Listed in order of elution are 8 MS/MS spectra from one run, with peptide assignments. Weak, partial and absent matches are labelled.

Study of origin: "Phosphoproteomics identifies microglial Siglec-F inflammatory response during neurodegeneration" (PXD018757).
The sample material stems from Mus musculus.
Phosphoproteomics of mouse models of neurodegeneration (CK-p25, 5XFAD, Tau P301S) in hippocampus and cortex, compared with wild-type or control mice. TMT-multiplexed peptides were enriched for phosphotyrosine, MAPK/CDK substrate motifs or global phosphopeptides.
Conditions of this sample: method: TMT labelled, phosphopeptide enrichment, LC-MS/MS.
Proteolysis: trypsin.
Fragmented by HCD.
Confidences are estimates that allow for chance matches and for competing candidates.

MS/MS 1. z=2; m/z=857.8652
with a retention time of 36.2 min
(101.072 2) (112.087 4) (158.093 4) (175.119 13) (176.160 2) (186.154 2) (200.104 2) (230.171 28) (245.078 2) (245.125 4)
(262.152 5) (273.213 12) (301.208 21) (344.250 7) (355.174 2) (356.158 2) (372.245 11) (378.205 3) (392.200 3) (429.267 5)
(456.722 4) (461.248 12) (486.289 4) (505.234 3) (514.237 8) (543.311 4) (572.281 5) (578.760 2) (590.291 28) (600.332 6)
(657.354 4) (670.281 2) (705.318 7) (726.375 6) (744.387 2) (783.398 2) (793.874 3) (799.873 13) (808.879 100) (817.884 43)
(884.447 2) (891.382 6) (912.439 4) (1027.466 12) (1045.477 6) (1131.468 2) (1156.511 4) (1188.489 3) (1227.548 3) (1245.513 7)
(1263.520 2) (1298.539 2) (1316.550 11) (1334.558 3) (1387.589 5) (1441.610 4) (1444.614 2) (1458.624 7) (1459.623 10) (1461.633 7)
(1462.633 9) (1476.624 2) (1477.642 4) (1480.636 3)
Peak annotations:
y(1) 175.12
y(2) 262.15
y(4) 461.25
y(5) 590.29
y(6) 705.32
y(8) 891.38
b(1) 301.21
b(2) 372.25
b(3) 429.27
b(4) 486.29
b(5) 543.31
b(6) 600.33
b(7) 657.35
y(1)-NH3 158.09
y(2)-NH3 245.13
y(5)-H2O 572.28
y(12)-H3PO4 1131.47
y(13)-H3PO4 1188.49
y(14)-H3PO4 1245.51
y(15)-H3PO4 1316.55
b(8)-H3PO4 726.38
b(9)-H3PO4 783.40
b(10)-H3PO4 912.44
b(11)-H3PO4 1027.47
b(12)-H3PO4 1156.51
b(13)-H3PO4 1227.55
a(1) 273.21
a(2) 344.25
parent-H3PO4²⁺ 808.88
internal AQ 200.10
internal ED 245.08
immonium Q 101.07
immonium R-NH3 112.09
intact tag 230.17
Call: [+229.1629]-AAGGGGGS[+79.9663]GEDEAQSR
Chance of being right: 99%
Close rivals: n/a
Monoisotopic mass: 1713.7158 Da
Protein match: Golgi phosphoprotein 3 (Golph3, Q9CRA5)
Residues: 28-43
Protein's organism: Mus musculus

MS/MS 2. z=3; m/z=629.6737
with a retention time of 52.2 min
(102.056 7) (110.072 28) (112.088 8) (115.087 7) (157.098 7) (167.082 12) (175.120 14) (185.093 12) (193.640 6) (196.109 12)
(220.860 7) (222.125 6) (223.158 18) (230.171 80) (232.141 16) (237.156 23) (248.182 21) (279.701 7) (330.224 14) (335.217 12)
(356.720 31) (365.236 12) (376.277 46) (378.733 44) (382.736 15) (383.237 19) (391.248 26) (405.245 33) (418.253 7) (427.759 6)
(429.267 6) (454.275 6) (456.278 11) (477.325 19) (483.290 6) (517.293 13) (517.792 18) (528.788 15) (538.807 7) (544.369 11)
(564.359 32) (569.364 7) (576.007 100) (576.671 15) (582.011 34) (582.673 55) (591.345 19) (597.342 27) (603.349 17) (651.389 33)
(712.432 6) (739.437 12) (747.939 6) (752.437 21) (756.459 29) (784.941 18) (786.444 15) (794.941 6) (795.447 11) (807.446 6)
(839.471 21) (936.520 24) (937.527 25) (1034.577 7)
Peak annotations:
y(1) 376.28
y(2) 477.33
y(3) 564.36
y(4) 651.39
y(5) 752.44
y(6) 839.47
y(7) 936.52
y(8)²⁺ 517.29
b(1)²⁺ 193.64
b(2)²⁺ 237.16
b(2)-NH3 456.28
b(3)-NH3 569.36
b(4)-H3PO4²⁺ 335.22
b(5)-H3PO4 756.46
b(5)-H3PO4²⁺ 378.73
immonium R-NH3 112.09
intact tag 230.17
y(7) isotope 937.53
Call: [+229.1629]-RSIT[+79.9663]SPPSTSSTK[+229.1629]
Chance of being right: 65%
Close rivals: [+229.1629]-RSITS[+79.9663]PPSTSSTK[+229.1629] 35%
The peaks do not settle the modification site.
Protein match: Nuclear factor 1 X-type (Nfix, P70257)
Residues: 264-276
Protein's organism: Mus musculus

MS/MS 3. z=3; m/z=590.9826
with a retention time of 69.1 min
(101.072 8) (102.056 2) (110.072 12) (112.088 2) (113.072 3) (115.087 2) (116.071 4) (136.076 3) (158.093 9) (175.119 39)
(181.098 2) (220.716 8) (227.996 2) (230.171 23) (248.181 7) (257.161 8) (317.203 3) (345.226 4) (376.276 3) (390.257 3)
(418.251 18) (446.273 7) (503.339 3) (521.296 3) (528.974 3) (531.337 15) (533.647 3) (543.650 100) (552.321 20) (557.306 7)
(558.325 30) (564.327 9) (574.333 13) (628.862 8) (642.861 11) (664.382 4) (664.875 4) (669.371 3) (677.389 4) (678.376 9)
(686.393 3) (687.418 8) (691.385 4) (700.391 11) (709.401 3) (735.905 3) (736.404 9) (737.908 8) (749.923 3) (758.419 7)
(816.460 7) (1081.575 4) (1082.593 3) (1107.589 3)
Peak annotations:
y(1) 175.12
y(3) 345.23
y(4) 446.27
y(5) 574.33
y(6) 687.42
y(7) 816.46
b(1) 317.20
b(2) 418.25
b(3) 531.34
y(1)-NH3 158.09
y(2)-NH3 257.16
y(5)-NH3 557.31
y(9)-H3PO4²⁺ 521.30
b(10)-H3PO4²⁺ 664.88
b(11)-H3PO4²⁺ 700.39
b(12)-H3PO4²⁺ 749.92
a(2) 390.26
a(3) 503.34
parent-H3PO4³⁺ 558.33
immonium Q 101.07
immonium E 102.06
immonium R-NH3 112.09
intact tag 230.17
Call: [+229.1629]-STITS[+79.9663]REIQTAVR
Chance of being right: 95%
Close rivals: n/a
Monoisotopic mass: 1769.9240 Da

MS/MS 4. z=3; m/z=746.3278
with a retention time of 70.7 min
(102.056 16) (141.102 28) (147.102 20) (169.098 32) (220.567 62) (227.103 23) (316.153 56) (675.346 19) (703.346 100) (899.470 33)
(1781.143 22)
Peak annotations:
y(3) 316.15
b(5) 703.35
b(7) 899.47
internal AP-CO 141.10
internal AP 169.10
internal EP 227.10
immonium E 102.06
Call: [+229.1629]-EAGSEPVPEQES[+79.9663]TEAAPAE
Chance of being right: 35%
Close rivals: [+229.1629]-EAGSEPVPEQEST[+79.9663]EAAPAE 25%
The peaks do not settle the modification site.

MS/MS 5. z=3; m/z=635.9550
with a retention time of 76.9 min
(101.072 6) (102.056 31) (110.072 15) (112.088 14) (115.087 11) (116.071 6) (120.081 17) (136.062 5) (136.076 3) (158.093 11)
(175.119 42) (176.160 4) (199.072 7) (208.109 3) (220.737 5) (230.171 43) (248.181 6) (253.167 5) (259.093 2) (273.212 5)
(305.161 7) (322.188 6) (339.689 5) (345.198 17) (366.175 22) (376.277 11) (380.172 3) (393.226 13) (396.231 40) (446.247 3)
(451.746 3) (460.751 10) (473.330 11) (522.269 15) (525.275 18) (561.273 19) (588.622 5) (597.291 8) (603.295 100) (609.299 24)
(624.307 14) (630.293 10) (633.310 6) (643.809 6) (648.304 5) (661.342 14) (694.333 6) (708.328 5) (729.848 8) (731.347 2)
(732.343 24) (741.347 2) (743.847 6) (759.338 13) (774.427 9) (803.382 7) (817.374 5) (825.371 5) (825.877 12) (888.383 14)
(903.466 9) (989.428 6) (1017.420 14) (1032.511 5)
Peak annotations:
y(1) 175.12
y(2) 322.19
y(3) 393.23
y(4) 522.27
y(5)²⁺ 339.69
y(6)²⁺ 396.23
y(7)²⁺ 460.75
y(8)²⁺ 525.28
b(1) 345.20
b(2) 446.25
b(3) 561.27
y(1)-NH3 158.09
y(2)-NH3 305.16
y(5)-NH3 661.34
y(6)-NH3 774.43
y(7)-NH3 903.47
y(7)-H2O²⁺ 451.75
y(8)-NH3 1032.51
y(10)-H3PO4²⁺ 624.31
y(12)-H3PO4²⁺ 732.34
b(4)-H3PO4 630.29
b(5)-H3PO4 759.34
b(6)-H3PO4 888.38
b(7)-H3PO4 1017.42
b(9)-H3PO4²⁺ 643.81
b(10)-H3PO4²⁺ 708.33
b(11)-H3PO4²⁺ 743.85
parent-H3PO4³⁺ 603.30
internal EE 259.09
immonium E 102.06
immonium R-NH3 112.09
immonium F 120.08
intact tag 230.17
Call: [+229.1629]-DTDS[+79.9663]EEEIREAFR
Chance of being right: 99%
Close rivals: n/a
Monoisotopic mass: 1904.8356 Da

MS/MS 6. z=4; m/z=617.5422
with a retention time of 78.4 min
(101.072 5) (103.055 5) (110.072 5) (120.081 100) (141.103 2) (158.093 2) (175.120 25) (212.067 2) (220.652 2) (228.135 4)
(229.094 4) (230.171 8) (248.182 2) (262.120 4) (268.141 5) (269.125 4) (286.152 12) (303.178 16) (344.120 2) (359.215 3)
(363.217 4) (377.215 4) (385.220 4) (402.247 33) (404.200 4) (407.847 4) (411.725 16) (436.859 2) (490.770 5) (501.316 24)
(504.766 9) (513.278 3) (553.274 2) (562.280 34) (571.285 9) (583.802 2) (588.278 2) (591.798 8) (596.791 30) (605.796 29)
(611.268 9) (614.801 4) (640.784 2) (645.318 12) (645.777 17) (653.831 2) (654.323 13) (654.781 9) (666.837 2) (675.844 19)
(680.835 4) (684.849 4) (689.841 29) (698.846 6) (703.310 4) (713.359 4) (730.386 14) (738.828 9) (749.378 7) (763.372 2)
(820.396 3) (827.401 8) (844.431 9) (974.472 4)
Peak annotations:
y(1) 175.12
y(2) 303.18
y(3) 402.25
y(4) 501.32
y(6) 730.39
y(7) 844.43
b(1) 359.22
b(4)²⁺ 377.22
b(7)²⁺ 611.27
b(7)³⁺ 407.85
b(8)²⁺ 654.78
b(8)³⁺ 436.86
b(9)²⁺ 703.31
b(10)²⁺ 738.83
y(1)-NH3 158.09
y(2)-NH3 286.15
y(3)-NH3 385.22
y(6)-NH3 713.36
y(7)-NH3 827.40
y(8)-NH3 974.47
b(5)-H3PO4²⁺ 411.73
b(6)-H3PO4²⁺ 504.77
b(7)-H3PO4²⁺ 562.28
b(8)-H3PO4²⁺ 605.80
b(8)-H2O²⁺ 645.78
b(9)-H3PO4²⁺ 654.32
b(10)-H3PO4²⁺ 689.84
b(11)-H3PO4²⁺ 763.37
b(12)-H3PO4²⁺ 820.40
internal VQ 228.14
internal NN 229.09
internal FN 262.12
internal NND 344.12
immonium Q 101.07
immonium H 110.07
immonium F 120.08
intact tag 230.17
Call: [+229.1629]-ETRHS[+79.9663]WDSPAFNNDVVQR
Chance of being right: 95%
Close rivals: n/a
Monoisotopic mass: 2466.1280 Da
Protein match: IQ motif and SEC7 domain-containing protein 2 (Iqsec2, Q5DU25)
Residues: 727-744
Protein's organism: Mus musculus

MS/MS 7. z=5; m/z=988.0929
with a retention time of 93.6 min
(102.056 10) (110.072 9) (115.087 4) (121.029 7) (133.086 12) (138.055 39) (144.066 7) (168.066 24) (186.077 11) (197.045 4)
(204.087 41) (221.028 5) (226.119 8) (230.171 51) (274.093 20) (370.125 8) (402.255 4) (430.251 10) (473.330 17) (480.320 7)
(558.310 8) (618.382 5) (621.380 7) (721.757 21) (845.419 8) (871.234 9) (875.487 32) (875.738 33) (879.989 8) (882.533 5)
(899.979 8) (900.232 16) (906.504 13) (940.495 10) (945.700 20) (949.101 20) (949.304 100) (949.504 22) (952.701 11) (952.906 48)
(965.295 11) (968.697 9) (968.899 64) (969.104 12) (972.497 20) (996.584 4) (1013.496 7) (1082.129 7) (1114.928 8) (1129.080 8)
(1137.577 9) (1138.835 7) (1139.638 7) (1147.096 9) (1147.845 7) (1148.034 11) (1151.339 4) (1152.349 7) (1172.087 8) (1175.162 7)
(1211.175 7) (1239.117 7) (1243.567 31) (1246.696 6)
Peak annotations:
y(2) 473.33
y(4)²⁺ 480.32
y(10)³⁺ 621.38
y(13)²⁺ 1082.13
y(13)³⁺ 721.76
y(14)²⁺ 1139.64
y(15)²⁺ 1175.16
b(2) 430.25
b(4) 558.31
b(7) 845.42
b(11)-H3PO4 1243.57
a(2) 402.26
immonium E 102.06
intact tag 230.17
Call: [+229.1629]-AEGAGTEEEGT[+79.9663]PK[+229.1629]ES[+79.9663]EPQAAADATEVK[+229.1629]ESTEEK[+229.1629]PK[+229.1629]
Chance of being right: 75%
Close rivals: [+229.1629]-AEGAGT[+79.9663]EEEGTPK[+229.1629]ES[+79.9663]EPQAAADATEVK[+229.1629]ESTEEK[+229.1629]PK[+229.1629] 10%
The peaks do not settle the modification site.

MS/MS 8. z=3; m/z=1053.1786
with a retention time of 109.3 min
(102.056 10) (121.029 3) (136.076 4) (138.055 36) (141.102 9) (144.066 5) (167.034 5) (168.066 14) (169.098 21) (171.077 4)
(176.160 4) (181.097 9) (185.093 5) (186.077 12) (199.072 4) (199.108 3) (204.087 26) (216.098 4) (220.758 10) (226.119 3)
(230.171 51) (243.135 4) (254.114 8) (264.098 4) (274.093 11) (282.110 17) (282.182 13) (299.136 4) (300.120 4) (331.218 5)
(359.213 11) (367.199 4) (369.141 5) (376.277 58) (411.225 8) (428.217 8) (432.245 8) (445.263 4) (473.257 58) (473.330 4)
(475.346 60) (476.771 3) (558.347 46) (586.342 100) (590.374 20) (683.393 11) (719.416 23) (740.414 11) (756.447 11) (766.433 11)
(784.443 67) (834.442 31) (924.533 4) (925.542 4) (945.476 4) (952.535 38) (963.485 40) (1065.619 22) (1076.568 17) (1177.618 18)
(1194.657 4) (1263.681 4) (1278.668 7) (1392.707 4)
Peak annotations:
y(1) 376.28
y(2) 475.35
y(3) 590.37
y(4) 719.42
y(5) 834.44
y(6) 963.49
y(7) 1076.57
y(8) 1177.62
y(9) 1278.67
y(10) 1392.71
b(1) 359.21
b(2) 473.26
b(3) 586.34
b(4) 683.39
b(5) 784.44
b(7) 952.54
b(8) 1065.62
b(9) 1194.66
y(6)-H2O 945.48
b(5)-H2O 766.43
b(10)-H3PO4 1263.68
a(1) 331.22
a(2) 445.26
a(3) 558.35
a(5) 756.45
a(7) 924.53
internal PA-CO 141.10
internal PA 169.10
internal PT-H2O 181.10
internal PT 199.11
internal NT 216.10
internal LE 243.14
internal PAL 282.18
internal PTPA 367.20
internal PALE 411.23
immonium E 102.06
intact tag 230.17
a(7) isotope 925.54
Call: [+229.1629]-ENIPTPALES[+79.9663]TESSNTTIEDEDVK[+229.1629]
Chance of being right: 50%
Close rivals: [+229.1629]-ENIPTPALESTES[+79.9663]SNTTIEDEDVK[+229.1629] 20%; [+229.1629]-ENIPTPALEST[+79.9663]ESSNTTIEDEDVK[+229.1629] 15%; [+229.1629]-ENIPTPALESTESS[+79.9663]NTTIEDEDVK[+229.1629] 15%
The peaks do not settle the modification site.
Protein match: Calcium/calmodulin-dependent protein kinase II, delta (Camk2d, F6RWZ9)
Residues: 12-35
Protein's organism: Mus musculus